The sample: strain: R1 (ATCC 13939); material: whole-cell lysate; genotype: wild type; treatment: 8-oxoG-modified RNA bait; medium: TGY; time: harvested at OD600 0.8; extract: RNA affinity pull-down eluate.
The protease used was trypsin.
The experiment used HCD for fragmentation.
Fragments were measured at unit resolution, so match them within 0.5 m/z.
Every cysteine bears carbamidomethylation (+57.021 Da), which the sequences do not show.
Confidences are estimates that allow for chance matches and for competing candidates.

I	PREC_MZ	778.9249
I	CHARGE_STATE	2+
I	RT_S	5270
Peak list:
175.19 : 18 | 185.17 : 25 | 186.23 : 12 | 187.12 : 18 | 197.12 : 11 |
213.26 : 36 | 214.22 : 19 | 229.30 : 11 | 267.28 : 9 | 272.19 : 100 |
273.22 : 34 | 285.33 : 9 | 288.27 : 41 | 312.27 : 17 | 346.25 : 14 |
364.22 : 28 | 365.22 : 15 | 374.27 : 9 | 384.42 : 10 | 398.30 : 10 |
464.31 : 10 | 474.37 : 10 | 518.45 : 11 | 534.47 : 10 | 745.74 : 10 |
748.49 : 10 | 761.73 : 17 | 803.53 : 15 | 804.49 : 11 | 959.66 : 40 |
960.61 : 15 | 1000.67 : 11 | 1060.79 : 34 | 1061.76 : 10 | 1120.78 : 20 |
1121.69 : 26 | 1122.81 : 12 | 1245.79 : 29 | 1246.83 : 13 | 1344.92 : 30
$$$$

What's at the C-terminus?
Arginine [R].

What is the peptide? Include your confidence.
IVVNATGVWVDDIR
ID confidence: high, 99%

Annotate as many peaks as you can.
175.19 is y1 | 185.17 is a2 | 213.26 is b2 | 288.27 is y2 | 312.27 is b3 | 398.30 is a4 | 518.45 is y4 | 803.53 is y6 | 959.66 is y8 | 960.61 is y8 13C | 1060.79 is y9 | 1061.76 is y9 13C | 1245.79 is y11 | 1246.83 is y11 13C | 1344.92 is y12

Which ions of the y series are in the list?
y1, y2, y4, y6, y8, y9, y11 and y12.

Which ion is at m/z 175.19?
mz=175.19; ion=y1; description=the last residue (R), charge 1+

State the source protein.
Glycerol-3-phosphate dehydrogenase (DR_1019, Q9RVK8), residues 225 to 238.